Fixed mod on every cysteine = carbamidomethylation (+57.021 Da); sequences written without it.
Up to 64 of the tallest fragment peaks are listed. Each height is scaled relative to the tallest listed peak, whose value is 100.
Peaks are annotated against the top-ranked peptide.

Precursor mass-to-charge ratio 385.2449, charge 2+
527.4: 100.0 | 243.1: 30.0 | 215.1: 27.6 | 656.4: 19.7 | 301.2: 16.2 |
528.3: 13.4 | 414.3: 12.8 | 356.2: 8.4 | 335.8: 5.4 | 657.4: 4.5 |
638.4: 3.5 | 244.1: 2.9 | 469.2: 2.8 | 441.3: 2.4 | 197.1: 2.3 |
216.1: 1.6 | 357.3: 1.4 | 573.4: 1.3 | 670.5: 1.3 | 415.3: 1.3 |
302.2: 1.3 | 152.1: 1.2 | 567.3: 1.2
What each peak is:
* 527.4 = y5
* 243.1 = b2
* 215.1 = a2
* 656.4 = y6
* 301.2 = y3
* 528.3 = y5 13C
* 414.3 = y4
* 356.2 = b3
* 657.4 = y6 13C
* 638.4 = y6-H2O
* 469.2 = b4
* 441.3 = a4
* 357.3 = b3 13C
* 415.3 = y4 13C
Call: LELIGPK, probability 99%
Cleavages seen: 4 of 6 | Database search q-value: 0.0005 | Observed mass: 768.475 Da | Residues the ladder does not order: G5-K7

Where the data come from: The study's record names Mesomycoplasma hyopneumoniae 232 and Mycoplasma feriruminatoris. Experimental condition: strain: 232; material: cells; medium: Hayflick medium without glucose with 0.5% sodium pyruvate; time: 48 h growth. Proteolytic enzyme: trypsin. Recorded with CID fragmentation (instrument: LTQ Orbitrap Velos). The fragment scans are low resolution (about ±0.5 m/z).